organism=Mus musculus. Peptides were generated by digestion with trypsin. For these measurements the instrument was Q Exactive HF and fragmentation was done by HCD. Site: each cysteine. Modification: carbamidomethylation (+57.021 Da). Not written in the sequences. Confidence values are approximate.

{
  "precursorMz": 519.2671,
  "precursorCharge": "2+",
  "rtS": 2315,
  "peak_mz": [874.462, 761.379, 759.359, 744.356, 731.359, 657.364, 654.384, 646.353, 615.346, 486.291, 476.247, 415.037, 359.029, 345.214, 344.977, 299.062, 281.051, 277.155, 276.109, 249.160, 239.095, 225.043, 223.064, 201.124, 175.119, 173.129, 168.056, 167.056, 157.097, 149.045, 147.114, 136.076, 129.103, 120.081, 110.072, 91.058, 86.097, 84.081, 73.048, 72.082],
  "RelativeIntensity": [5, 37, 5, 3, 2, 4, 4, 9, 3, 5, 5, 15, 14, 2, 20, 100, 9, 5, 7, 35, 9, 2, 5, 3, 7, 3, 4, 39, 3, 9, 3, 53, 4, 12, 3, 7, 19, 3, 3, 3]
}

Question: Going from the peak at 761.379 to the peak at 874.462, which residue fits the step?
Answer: The difference is 113.083, which corresponds to leucine or isoleucine (L/I), residue mass 113.084.

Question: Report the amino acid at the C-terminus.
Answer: Arginine, written R.

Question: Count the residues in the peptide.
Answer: Residue count: 9.

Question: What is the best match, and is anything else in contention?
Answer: YLDGLTAER
How sure: 99%

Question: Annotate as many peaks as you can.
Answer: 86.097 imm. L/I | 136.076 imm. Y | 175.119 y1 | 249.160 a2 | 277.155 b2 | 476.247 y4 | 646.353 y6 | 744.356 y7-NH3 | 761.379 y7 | 874.462 y8

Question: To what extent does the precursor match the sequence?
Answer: The calculated m/z is 519.2667, so the error is +0.7 ppm.